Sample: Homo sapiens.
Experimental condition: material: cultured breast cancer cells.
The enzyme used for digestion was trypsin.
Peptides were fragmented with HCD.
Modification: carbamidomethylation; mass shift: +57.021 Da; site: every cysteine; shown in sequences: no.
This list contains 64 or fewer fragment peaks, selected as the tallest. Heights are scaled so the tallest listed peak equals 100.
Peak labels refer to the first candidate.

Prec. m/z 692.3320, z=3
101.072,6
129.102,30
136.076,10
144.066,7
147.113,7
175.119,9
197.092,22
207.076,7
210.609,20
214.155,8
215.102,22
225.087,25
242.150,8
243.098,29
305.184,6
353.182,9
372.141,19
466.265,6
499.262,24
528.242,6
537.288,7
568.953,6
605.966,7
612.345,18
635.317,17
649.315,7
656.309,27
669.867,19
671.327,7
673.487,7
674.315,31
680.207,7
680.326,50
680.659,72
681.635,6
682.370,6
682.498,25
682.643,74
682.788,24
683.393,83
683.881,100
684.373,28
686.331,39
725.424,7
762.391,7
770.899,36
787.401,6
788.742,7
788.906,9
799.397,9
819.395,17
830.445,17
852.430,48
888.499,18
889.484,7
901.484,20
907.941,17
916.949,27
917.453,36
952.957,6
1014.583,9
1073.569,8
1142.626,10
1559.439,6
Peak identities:
852.430: y15++
686.331: precursor-H2O+++
917.453: y16++ iso1
770.899: y14++
129.102: y1-H2O
243.098: b2
916.949: y16++
225.087: b2-H2O
499.262: y5
215.102: a2
372.141: b3
669.867: y12++
888.499: y8
612.345: y6
635.317: y17+++
907.941: y16-H2O++
136.076: Y immonium
1073.569: y10
725.424: y7
762.391: y14-NH3++
537.288: y10++
147.113: y1
144.066: a1
305.184: y3
101.072: Q immonium
Best hit: (+42.01)-EAEYSDKHGQYLIGHGTK (99%)
Modified residues: acetylation on the N-terminus
Precursor mass error: -0.7 ppm
Explained intensity: 38%
From protein: Ephrin type-B receptor 4 (EPHB4, P54760)
Protein positions: 571-588
Organism: Homo sapiens
Observed mass: 2073.974 Da
Residues the ladder does not order: S5-D6, K7-H8, G9-Q10, G14-H15, G16-T17